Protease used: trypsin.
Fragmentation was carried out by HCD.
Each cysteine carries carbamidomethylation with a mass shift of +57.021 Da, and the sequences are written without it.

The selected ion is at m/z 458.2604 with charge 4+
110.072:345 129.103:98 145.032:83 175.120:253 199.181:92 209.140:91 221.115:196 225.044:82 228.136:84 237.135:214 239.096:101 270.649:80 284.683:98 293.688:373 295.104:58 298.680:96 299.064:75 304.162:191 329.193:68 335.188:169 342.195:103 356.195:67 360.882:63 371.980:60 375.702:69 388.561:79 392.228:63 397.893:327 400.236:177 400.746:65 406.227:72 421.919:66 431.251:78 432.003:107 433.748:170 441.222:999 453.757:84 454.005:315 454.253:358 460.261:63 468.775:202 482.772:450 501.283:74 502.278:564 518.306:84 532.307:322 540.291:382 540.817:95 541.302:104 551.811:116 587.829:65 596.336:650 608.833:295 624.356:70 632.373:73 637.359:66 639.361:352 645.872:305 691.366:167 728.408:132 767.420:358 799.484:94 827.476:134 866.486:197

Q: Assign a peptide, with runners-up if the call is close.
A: RKDTLNVHVQVVHER
Posterior probability: 99%

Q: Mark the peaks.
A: y1 = 175.120 | y2 = 304.162 | y3 = 441.222 | y3²⁺ = 221.115 | y4 = 540.291 | y4²⁺ = 270.649 | y5 = 639.361 | y6 = 767.420 | y7 = 866.486 | y7²⁺ = 433.748 | y8²⁺ = 502.278 | y8³⁺ = 335.188 | y9²⁺ = 551.811 | y10²⁺ = 608.833 | y10³⁺ = 406.227 | b3 = 400.236 | b4 = 501.283 | b6 = 728.408 | b7 = 827.476 | b8²⁺ = 482.772 | b9²⁺ = 532.307 | b10²⁺ = 596.336 | b10³⁺ = 397.893 | b11²⁺ = 645.872 | y6-NH3²⁺ = 375.702 | b5-H2O²⁺ = 298.680 | b6-NH3²⁺ = 356.195 | b10-NH3²⁺ = 587.829 | b11-NH3²⁺ = 637.359 | a7 = 799.484 | prec-H2O⁴⁺ = 453.757 | prec-NH3⁴⁺ = 454.005 | int. VH-CO = 209.140 | int. LN = 228.136 | int. VH = 237.135 | Imm-H = 110.072 | prec-NH3⁴⁺+i = 454.253

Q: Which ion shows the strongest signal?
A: What appears at m/z 441.222 is y3, namely the last 3 residues (HER), charge 1+.